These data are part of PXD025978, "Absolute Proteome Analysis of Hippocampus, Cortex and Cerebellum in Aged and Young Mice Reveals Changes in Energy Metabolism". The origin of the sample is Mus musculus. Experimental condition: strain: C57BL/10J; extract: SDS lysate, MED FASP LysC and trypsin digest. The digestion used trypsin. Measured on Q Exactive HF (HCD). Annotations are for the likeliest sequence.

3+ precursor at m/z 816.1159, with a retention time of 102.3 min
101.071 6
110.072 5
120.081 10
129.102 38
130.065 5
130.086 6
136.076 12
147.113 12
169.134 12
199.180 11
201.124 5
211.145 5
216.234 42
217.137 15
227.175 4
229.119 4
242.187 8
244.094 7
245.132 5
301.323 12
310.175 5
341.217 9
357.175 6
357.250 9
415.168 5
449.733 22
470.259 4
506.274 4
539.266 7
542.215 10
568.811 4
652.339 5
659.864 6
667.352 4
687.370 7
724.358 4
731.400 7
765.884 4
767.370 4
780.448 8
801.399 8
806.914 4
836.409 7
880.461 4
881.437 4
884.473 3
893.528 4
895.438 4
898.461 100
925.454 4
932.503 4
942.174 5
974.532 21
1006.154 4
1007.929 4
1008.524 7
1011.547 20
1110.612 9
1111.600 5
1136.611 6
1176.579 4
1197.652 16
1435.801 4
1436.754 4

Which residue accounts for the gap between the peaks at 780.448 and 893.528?
The gap amounts to 113.080; the matching residue is leucine or isoleucine (L/I) at residue mass 113.084.

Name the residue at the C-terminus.
K = lysine.

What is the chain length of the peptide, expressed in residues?
It contains 23 residues.

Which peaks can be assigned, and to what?
* 147.113 = y1
* 357.250 = y3
* 687.370 = y6
* 801.399 = y7
* 898.461 = y8
* 449.733 = y8++
* 1011.547 = y9
* 506.274 = y9++
* 1110.612 = y10
* 1197.652 = y11
* 242.187 = b2
* 667.352 = b7
* 780.448 = b8
* 893.528 = b9
* 1136.611 = b11
* 568.811 = b11++
* 1435.801 = b14
* 129.102 = y1-H2O
* 130.086 = y1-NH3
* 880.461 = y8-H2O
* 881.437 = y8-NH3
* 659.864 = b13-H2O++
* 199.180 = internal II-CO
* 201.124 = internal LS
* 211.145 = internal IP
* 227.175 = internal II
* 229.119 = internal ID
* 244.094 = internal DQ
* 357.175 = internal IDQ
* 470.259 = internal IIDQ
* 539.266 = internal PCPAGI
* 101.071 = immonium Q

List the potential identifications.
LKPCPAGIIDQLSVIPNSNEPLK [99%]